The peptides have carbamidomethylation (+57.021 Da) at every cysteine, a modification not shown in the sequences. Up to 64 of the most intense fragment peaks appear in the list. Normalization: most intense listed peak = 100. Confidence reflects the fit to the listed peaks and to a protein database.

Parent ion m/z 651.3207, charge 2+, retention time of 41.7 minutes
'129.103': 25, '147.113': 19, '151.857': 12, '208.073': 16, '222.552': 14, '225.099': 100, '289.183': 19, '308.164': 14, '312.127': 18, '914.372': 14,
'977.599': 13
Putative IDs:
1. SHSSSVEEAVAAK - 0.90
Modifications: none; Calculated mass: 1300.6259 Da; Matched intensity: 74%; Backbone bonds with an ion: 5 of 12; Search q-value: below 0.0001; Species: Streptococcus pneumoniae
Fragment assignments: y1-H2O (129.103) | y1 (147.113) | b2 (225.099) | y3 (289.183) | b3 (312.127) | b9 (914.372)

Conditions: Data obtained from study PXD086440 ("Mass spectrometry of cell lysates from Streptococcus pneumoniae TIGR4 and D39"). The study covers Streptococcus pneumoniae TIGR4 and Streptococcus pneumoniae D39. Protease used: trypsin. The peptides were measured on Q Exactive HF.